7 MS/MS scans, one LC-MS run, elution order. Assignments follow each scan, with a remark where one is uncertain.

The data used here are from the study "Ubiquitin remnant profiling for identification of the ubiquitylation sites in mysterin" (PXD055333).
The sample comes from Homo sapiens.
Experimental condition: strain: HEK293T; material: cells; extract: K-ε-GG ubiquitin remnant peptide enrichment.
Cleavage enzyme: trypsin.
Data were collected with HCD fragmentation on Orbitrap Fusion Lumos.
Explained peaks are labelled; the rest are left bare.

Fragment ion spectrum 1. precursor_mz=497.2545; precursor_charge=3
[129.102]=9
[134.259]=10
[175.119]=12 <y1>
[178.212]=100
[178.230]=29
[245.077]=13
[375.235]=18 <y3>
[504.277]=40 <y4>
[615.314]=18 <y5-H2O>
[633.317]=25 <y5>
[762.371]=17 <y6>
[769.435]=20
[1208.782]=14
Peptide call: KK(+114.04)ELDEEESIR
Reliability: highly likely, 95%
Alternative assignments: K(+114.04)KELDEEESIR (less likely, 5%)
Positional isomers that this scan does not fully resolve.
Modified residues: a diglycine remnant of ubiquitin on K2
Theoretical neutral mass: 1488.7420 Da
Precursor mass error: -0.2 ppm
Protein match: KIF-binding protein (KIFBP, Q96EK5)
Protein positions: 349-359

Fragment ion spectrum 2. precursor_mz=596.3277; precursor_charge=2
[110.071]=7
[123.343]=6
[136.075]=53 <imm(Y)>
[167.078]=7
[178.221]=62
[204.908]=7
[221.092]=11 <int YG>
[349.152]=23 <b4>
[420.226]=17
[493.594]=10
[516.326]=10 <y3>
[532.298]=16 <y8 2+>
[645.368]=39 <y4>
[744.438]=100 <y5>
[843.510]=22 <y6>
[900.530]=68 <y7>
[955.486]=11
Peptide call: GAYGVVEK(+114.04)VR
Reliability: almost certain, 99%
Modified residues: a diglycine remnant of ubiquitin on K8
Theoretical neutral mass: 1190.6408 Da
Precursor mass error: +0.1 ppm
Protein match: Dual specificity mitogen-activated protein kinase kinase 3 (MAP2K3, P46734)
Protein positions: 73-82

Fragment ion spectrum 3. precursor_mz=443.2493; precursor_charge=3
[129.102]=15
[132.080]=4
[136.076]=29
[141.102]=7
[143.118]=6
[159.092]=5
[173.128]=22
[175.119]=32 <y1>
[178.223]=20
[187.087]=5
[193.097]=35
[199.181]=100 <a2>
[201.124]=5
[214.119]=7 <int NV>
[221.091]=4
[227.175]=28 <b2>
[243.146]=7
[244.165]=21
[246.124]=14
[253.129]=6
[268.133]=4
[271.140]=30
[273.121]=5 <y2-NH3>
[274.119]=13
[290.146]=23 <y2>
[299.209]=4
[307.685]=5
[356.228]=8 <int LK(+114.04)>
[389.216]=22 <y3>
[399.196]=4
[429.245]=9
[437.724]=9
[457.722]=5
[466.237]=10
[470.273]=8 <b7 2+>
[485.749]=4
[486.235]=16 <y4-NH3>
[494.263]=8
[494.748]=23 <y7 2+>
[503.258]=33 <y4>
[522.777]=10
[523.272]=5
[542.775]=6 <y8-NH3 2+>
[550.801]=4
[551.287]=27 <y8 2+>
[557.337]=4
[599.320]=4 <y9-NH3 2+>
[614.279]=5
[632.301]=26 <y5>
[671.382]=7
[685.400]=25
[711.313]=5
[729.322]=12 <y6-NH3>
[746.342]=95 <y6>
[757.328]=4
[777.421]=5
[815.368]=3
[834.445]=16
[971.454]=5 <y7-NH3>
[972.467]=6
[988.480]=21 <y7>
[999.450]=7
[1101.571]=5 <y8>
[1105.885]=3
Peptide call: LILK(+114.04)NENVDR
Reliability: almost certain, 99%
Modified residues: a diglycine remnant of ubiquitin on K4
Theoretical neutral mass: 1326.7256 Da
Precursor mass error: +0.4 ppm
Protein match: Outer mitochondrial transmembrane helix translocase (ATAD1, Q8NBU5)
Protein positions: 271-280

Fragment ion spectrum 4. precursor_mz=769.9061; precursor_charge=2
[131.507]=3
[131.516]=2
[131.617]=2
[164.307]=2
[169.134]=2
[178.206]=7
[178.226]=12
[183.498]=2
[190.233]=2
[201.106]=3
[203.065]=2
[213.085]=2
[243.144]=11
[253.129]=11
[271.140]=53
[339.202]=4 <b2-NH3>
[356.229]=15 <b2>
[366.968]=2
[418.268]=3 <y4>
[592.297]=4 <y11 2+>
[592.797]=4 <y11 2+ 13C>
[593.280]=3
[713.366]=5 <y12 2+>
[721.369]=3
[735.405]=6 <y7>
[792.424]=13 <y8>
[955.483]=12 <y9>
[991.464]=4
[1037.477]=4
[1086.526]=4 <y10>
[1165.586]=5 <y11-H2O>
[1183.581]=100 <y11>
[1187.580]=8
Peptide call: LK(+114.04)PMYGPGYTGLK
Reliability: almost certain, 99%
Modified residues: a diglycine remnant of ubiquitin on K2
Theoretical neutral mass: 1537.7963 Da
Precursor mass error: +0.9 ppm
Protein match: Ubiquitin carboxyl-terminal hydrolase 13 (USP13, Q92995)
Protein positions: 327-339

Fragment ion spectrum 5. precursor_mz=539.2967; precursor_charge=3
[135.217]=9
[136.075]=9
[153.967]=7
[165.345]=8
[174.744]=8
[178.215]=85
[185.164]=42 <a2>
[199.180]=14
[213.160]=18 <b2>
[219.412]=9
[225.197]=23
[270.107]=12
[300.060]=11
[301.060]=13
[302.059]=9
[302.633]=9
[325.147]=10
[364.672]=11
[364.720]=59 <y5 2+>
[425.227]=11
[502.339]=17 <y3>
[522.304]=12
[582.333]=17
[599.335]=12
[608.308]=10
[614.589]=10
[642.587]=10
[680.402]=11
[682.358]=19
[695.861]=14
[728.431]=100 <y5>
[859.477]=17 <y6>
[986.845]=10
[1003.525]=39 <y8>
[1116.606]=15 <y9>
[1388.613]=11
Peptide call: VIASELGSMPELK(+114.04)K
Reliability: about even, 60%
Alternative assignments: VIASELGSMPELKK(+114.04) (less likely, 30%)
Positional isomers that this scan does not fully resolve.
Protein match: Leucine--tRNA ligase, cytoplasmic (LARS1, Q9P2J5)
Protein positions: 971-984

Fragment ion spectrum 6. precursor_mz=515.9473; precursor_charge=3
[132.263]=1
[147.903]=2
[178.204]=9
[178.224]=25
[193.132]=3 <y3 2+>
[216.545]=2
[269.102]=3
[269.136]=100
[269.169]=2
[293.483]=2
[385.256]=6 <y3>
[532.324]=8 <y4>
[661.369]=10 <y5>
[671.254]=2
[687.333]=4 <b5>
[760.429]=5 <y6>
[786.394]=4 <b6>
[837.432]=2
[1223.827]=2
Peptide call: DK(+114.04)LDTVVEFPIR
Reliability: highly likely, 90%
Modified residues: a diglycine remnant of ubiquitin on K2
Theoretical neutral mass: 1544.8199 Da
Precursor mass error: +0.1 ppm
Protein match: Ubiquitin carboxyl-terminal hydrolase 4 (USP4, Q13107)
Protein positions: 836-847

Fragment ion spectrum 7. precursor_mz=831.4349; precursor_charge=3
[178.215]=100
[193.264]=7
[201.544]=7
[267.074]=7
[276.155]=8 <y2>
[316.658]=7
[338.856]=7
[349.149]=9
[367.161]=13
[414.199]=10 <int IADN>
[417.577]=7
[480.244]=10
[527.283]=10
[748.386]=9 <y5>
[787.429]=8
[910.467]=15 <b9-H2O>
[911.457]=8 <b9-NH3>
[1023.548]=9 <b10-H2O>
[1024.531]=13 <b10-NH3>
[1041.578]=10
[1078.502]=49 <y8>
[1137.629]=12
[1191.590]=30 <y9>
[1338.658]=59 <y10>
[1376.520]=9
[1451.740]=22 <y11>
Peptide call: QATTIIADNIIFLSDQTK(+114.04)EKE
Reliability: more likely than not, 75%
Alternative assignments: QATTIIADNIIFLSDQTKEK(+114.04)E (less likely, 10%)
Positional isomers that this scan does not fully resolve.
Protein match: Single-stranded DNA-binding protein, mitochondrial (SSBP1, Q04837)
Protein positions: 128-148